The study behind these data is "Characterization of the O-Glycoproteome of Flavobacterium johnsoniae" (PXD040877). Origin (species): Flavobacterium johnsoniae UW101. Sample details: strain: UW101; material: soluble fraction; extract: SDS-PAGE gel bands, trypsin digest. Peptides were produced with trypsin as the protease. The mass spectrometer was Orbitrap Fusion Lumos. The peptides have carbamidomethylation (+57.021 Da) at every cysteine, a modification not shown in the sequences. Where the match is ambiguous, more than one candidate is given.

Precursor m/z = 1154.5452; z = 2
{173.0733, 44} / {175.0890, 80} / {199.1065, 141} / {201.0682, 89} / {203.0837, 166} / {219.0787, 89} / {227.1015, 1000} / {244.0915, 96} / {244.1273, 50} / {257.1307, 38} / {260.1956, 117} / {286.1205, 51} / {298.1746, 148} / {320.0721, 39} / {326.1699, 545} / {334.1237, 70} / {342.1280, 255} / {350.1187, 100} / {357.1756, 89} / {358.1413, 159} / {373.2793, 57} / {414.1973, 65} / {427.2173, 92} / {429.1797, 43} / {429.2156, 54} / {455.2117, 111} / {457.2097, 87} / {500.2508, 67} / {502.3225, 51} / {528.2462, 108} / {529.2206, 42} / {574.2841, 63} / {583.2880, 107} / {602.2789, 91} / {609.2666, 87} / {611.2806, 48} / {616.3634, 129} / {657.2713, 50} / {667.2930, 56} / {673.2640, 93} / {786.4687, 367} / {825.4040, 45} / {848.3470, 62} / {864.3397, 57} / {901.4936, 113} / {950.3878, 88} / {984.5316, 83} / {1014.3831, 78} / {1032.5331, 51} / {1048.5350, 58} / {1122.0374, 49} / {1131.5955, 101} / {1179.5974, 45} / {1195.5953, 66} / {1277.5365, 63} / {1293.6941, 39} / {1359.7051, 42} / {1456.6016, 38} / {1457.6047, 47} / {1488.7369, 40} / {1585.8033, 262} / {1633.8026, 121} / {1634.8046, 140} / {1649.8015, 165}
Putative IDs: {"MAMPEVPEDIFM[+15.9949]DGLNELLK": "more likely than not", "MAM[+15.9949]PEVPEDIFMDGLNELLK": "less likely", "M[+15.9949]AMPEVPEDIFMDGLNELLK": "less likely"}
The peaks do not settle the modification site.
From protein: Branched-chain-amino-acid aminotransferase (Fjoh_4770, A5FAK5)
Protein positions: 106-125
Precursor neutral mass: 2307.076 Da
Peaks accounted for for the first candidate: {"260.1956": "y2", "373.2793": "y3", "502.3225": "y4", "616.3634": "y5", "786.4687": "y7", "901.4936": "y8", "1048.5350": "y9", "1195.5953": "y10", "1649.8015": "y14", "825.4040": "y14^2", "203.0837": "b2", "334.1237": "b3", "984.5316": "y9-CH4SO", "1131.5955": "y10-CH4SO", "1359.7051": "y12-CH4SO", "1585.8033": "y14-CH4SO", "175.0890": "a2", "326.1699": "int. PEV", "342.1280": "int. PED", "357.1756": "int. LNE", "358.1413": "int. MPE", "414.1973": "int. GLNE", "429.1797": "int. AMPE", "455.2117": "int. EVPE", "457.2097": "int. MPEV", "602.2789": "int. PEDIF", "667.2930": "int. PEVPED"}